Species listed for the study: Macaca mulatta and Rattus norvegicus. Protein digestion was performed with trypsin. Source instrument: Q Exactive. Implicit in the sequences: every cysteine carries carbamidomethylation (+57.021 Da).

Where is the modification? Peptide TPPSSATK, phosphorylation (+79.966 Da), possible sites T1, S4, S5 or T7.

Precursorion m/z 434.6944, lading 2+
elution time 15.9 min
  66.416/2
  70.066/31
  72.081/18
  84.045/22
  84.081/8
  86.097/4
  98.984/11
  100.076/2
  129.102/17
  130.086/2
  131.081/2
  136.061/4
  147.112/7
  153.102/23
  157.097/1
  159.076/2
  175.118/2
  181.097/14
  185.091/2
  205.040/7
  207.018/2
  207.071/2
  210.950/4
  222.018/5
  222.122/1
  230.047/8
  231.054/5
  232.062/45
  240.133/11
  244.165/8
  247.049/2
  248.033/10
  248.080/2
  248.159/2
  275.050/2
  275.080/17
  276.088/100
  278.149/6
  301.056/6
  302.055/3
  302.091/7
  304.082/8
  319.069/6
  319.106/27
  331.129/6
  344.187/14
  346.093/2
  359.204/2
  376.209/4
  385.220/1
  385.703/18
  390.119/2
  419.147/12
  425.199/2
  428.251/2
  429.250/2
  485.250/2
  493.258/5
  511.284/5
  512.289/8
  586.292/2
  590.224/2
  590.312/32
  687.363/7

T1, not S4, is consistent with y7++ at 344.187, y6 at 590.312 and y7 at 687.363. For y7++ at 344.187, y6 at 590.312 and y7 at 687.363, T1 gives a match and placement on S5 gives none. With the modification on T1 there is a fit to y7++ at 344.187, y6 at 590.312 and y7 at 687.363; with it on T7 there is not. The peptide is T(ph)PPSSATK, with the modification on T1.

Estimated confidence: 99%
Ion assignments: y1 147.11, y2 248.16, y5 493.26, y6 590.31, y7 687.36, y7++ 344.19, y1-H2O 129.10, y1-NH3 130.09, b2-H3PO4 181.10, b3-H3PO4 278.15, precursor-H3PO4++ 385.70, imm P 70.07, imm K-NH3 84.08